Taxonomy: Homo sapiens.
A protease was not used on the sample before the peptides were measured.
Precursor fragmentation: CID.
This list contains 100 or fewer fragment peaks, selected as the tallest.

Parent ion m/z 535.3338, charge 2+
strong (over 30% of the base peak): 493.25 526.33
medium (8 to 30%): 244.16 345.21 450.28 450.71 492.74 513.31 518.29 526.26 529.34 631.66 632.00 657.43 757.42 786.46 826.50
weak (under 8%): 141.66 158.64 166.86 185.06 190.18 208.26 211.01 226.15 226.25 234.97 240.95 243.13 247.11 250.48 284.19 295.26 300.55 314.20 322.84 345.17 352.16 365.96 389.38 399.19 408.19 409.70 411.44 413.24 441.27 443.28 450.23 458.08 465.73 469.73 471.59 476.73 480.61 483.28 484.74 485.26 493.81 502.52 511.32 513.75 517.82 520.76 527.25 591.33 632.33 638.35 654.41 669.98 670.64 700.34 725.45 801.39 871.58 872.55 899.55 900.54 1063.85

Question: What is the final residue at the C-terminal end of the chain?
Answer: Lysine, written K.

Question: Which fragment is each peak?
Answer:
226.15: y2-H2O
244.16: y2
284.19: b3
345.21: y3
413.24: b4
441.27: y8-H2O 2+
450.28: y8 2+
511.32: y5-H2O
526.33: p-H2O 2+
529.34: y5
654.41: b6
657.43: y6
725.45: b7
786.46: y7
826.50: b8
899.55: y8

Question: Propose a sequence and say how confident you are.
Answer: GLLEKIATPK
Probability correct: 99%
Other candidates: none found

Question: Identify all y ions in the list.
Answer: y2, y3, y5, y6, y7 and y8.

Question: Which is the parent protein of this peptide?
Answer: Glutathione S-transferase kappa 1 (GSTK1, Q9Y2Q3), residues 154 to 163.